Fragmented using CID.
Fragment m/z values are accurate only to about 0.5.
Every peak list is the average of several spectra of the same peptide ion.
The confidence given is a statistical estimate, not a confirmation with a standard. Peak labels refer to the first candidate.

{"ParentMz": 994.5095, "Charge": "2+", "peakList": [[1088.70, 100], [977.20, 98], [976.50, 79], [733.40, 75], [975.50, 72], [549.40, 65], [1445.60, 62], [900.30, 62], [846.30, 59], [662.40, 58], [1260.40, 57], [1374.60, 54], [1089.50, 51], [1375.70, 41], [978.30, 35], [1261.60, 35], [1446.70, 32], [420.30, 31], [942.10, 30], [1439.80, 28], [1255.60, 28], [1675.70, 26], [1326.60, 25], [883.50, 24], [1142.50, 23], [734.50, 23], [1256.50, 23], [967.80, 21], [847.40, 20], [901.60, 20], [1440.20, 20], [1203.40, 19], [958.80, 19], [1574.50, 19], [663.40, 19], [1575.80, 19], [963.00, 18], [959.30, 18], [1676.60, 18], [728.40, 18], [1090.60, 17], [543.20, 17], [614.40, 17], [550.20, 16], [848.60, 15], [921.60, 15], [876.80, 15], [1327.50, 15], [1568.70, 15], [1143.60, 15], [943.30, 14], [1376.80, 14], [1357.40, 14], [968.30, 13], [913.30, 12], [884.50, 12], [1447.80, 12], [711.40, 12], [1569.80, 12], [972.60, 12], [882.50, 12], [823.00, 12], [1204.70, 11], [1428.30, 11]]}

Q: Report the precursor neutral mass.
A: 1987.004 Da, which is the difference m/z − 1.00728 multiplied by 2.

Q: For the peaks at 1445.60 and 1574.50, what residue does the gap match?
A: They sit 128.90 apart, and that matches glutamate (E) (residue mass 129.04).

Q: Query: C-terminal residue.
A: Arginine (R)

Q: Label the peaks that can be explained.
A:
420.30	y3
543.20	b5
549.40	y4
614.40	b6
662.40	y5
663.40	y5 M+1
711.40	b7-NH3
728.40	b7
733.40	y6
734.50	y6 M+1
846.30	y7
847.40	y7 M+1
882.50	b9-H2O
883.50	b9-NH3
884.50	b9-NH3 M+1
900.30	b9
975.50	y8
1088.70	y9
1089.50	y9 M+1
1142.50	b11
1143.60	b11 M+1
1203.40	y10
1255.60	b12
1256.50	b12 M+1
1260.40	y11
1261.60	y11 M+1
1326.60	b13
1327.50	b13 M+1
1374.60	y12
1375.70	y12 M+1
1439.80	b14
1445.60	y13
1446.70	y13 M+1
1568.70	b15
1569.80	b15 M+1
1574.50	y14
1675.70	y15
1676.60	y15 M+1

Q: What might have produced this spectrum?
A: KALTEANGDIELAIENMR 99%